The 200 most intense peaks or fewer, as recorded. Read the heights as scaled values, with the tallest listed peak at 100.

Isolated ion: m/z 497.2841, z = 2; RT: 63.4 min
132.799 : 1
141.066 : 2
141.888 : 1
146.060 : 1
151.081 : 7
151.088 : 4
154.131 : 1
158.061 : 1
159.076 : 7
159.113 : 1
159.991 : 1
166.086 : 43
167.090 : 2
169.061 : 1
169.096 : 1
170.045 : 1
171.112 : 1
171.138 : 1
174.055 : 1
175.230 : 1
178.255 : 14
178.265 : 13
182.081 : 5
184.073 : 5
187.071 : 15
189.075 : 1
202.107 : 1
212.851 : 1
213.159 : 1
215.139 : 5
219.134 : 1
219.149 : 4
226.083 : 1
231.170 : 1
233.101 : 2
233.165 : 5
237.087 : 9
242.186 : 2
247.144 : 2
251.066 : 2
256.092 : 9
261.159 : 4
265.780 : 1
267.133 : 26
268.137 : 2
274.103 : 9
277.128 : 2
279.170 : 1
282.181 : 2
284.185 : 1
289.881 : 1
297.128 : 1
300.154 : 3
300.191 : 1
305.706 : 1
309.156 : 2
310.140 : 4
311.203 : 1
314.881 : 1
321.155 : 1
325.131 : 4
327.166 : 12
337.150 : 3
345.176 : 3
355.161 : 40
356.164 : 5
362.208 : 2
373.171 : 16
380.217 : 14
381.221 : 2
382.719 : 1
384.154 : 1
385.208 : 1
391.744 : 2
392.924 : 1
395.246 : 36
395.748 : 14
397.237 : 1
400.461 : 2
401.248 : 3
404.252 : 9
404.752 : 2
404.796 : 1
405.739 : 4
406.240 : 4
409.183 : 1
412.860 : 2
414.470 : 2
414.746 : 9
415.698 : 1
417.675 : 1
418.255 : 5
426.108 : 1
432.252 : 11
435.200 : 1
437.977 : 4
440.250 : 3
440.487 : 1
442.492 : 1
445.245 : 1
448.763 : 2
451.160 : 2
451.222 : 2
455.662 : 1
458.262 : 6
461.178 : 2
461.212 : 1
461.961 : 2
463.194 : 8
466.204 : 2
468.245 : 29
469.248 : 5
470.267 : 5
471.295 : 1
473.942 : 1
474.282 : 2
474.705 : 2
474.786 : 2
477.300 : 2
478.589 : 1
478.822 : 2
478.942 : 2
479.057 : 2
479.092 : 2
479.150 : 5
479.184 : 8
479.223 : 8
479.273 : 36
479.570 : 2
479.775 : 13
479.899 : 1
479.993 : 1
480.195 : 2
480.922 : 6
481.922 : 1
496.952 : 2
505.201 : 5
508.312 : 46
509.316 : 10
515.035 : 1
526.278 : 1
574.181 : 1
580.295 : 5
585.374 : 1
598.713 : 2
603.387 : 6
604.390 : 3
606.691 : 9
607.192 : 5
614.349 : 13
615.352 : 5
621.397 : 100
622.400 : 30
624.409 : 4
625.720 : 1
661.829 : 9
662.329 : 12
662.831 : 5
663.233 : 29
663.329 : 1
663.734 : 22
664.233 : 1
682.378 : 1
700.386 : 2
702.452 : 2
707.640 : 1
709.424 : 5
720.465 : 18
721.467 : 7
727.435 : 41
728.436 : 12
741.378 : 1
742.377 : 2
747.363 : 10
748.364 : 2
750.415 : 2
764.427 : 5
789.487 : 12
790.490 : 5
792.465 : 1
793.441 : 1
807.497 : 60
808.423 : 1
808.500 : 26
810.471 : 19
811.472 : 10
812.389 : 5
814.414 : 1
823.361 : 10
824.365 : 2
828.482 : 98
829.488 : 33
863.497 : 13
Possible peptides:
* GESVLKLTF (confidence 99%)
Elemental formula: C46H76N10O14
Intensity explained: 64%
Source protein: HMG box-containing protein 1 (HBP1, O60381)
Location: 274-282
Organism: Homo sapiens
Observed mass: 992.554 Da
Order not fixed by the main ion series: G1-E2
What each peak is: 621.397 is y5, 828.482 is b8, 807.497 is y7, 508.312 is y4, 166.086 is y1, 727.435 is b7, 355.161 is b4-H2O, 395.246 is y7-H2O 2+, 829.488 is b8 iso1, 622.400 is y5 iso1, 468.245 is b5-H2O, 808.500 is y7 iso1, 267.133 is y2, 810.471 is b8-H2O, 720.465 is y6, 373.171 is b4, 187.071 is b2, 395.748 is y7-H2O 2+ iso1, 380.217 is y3, 614.349 is b6, 789.487 is y7-H2O, 728.436 is b7 iso1, 811.472 is b8-H2O iso1, 509.316 is y4 iso1, 404.252 is y7 2+, 274.103 is b3, 414.746 is b8 2+, 256.092 is b3-H2O, 159.076 is a2, 721.467 is y6 iso1, 603.387 is y5-H2O, 356.164 is b4-H2O iso1, 790.490 is y7-H2O iso1, 215.139 is internal-LT, 469.248 is b5-H2O iso1, 709.424 is b7-H2O, 615.352 is b6 iso1, 405.739 is b8-H2O 2+, 406.240 is b8-H2O 2+ iso1, 345.176 is a4, 604.390 is y5-H2O iso1, 268.137 is y2 iso1, 404.752 is y7 2+ iso1, 282.181 is internal-SVL-H2O, 702.452 is y6-H2O, 167.090 is y1 iso1, 362.208 is y3-H2O, 381.221 is y3 iso1, 242.186 is internal-LK, 213.159 is internal-VL, 169.061 is b2-H2O, 300.191 is internal-SVL, 311.203 is y5 2+

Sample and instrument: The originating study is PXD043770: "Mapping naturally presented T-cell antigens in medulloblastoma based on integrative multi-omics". Species: Homo sapiens. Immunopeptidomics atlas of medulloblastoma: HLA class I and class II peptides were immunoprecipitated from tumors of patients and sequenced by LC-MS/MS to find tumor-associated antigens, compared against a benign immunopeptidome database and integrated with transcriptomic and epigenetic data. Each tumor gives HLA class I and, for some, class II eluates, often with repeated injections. Sample conditions: material: brain tumor tissue; clinical group: medulloblastoma; extract: HLA class I immunoprecipitation (W6/32). Was there a digestion step? No, the peptides were measured without protease treatment. Spectra were acquired by CID fragmentation; the instrument was Orbitrap Fusion Lumos.